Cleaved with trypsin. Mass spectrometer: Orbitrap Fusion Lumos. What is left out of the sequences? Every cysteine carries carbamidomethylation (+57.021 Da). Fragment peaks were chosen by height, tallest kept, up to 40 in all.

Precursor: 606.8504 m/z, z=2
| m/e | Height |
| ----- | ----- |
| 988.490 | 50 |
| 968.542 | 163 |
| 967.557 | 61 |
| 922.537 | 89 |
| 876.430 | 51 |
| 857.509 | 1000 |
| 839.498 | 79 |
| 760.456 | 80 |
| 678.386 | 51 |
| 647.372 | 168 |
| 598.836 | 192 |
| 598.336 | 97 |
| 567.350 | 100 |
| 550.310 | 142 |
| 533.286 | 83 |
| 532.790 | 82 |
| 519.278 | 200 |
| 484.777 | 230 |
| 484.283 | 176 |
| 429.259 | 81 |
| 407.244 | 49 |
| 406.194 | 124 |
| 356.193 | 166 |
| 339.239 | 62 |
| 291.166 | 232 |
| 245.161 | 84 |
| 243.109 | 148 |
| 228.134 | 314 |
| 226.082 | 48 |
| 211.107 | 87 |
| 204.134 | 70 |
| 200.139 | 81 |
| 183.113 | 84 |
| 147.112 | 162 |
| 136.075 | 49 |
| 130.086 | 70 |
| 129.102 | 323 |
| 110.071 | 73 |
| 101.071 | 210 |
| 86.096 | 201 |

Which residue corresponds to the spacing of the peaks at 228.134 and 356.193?
A gap of 128.059 fits glutamine (Q), residue mass 128.059.

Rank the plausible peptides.
  LNQPIKIDSGK (firm)

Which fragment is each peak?
y8 = 857.509 | y1-H2O = 129.102 | b2 = 228.134 | y3 = 291.166 | y9-NH3++ = 484.777 | imm(Q) = 101.071 | imm(L/I) = 86.096 | y5 = 519.278 | y9-H2O++ = 484.283 | y6 = 647.372 | b3 = 356.193 | y9-NH3 = 968.542 | y1 = 147.112 | NQ internal = 243.109 | y10++ = 550.310 | y4 = 406.194 | PIKID internal = 567.350 | prec-NH3++ = 598.336 | b8 = 922.537 | b2-NH3 = 211.107 | a2 = 200.139 | y8++ = 429.259 | y7 = 760.456 | y8-H2O = 839.498 | y2 = 204.134 | y1-NH3 = 130.086 | PIK internal = 339.239 | y9-H2O = 967.557